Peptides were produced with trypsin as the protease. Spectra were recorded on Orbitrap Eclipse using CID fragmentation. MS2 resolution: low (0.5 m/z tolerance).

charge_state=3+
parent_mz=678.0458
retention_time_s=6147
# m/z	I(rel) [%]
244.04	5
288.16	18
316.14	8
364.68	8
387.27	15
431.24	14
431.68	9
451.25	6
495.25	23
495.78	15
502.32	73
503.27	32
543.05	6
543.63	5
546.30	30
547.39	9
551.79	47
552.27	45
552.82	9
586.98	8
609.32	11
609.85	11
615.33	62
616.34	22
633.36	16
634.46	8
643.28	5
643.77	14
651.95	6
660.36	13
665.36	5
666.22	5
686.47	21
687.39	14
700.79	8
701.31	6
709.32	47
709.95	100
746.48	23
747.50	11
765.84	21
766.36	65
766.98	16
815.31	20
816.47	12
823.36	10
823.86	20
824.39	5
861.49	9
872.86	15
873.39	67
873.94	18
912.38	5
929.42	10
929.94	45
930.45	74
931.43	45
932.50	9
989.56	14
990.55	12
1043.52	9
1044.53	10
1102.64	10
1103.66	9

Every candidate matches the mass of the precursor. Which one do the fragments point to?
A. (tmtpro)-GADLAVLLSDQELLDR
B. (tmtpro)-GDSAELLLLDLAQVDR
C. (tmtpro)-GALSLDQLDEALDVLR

Result: C, (tmtpro)-GALSLDQLDEALDVLR. The counts of b and y ions that match are 2 for A, 6 for B and 16 for C.

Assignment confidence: secure
Annotated peaks:
m/z 288.16: y2
m/z 387.27: y3
m/z 502.32: y4
m/z 615.33: y5
m/z 686.47: y6
m/z 815.31: y7
m/z 930.45: y8
m/z 1043.52: y9
m/z 643.77: y11^2
m/z 546.30: b3
m/z 633.36: b4
m/z 746.48: b5
m/z 861.49: b6
m/z 989.56: b7
m/z 1102.64: b8
m/z 551.79: b8^2
m/z 609.32: b9^2
m/z 709.32: b11^2
m/z 766.36: b12^2
m/z 823.86: b13^2
m/z 873.39: b14^2
m/z 929.94: b15^2
m/z 912.38: y8-18
m/z 503.27: y4 13C
m/z 547.39: b3 13C
m/z 616.34: y5 13C
m/z 634.46: b4 13C
m/z 747.50: b5 13C
m/z 816.47: y7 13C
m/z 931.43: y8 13C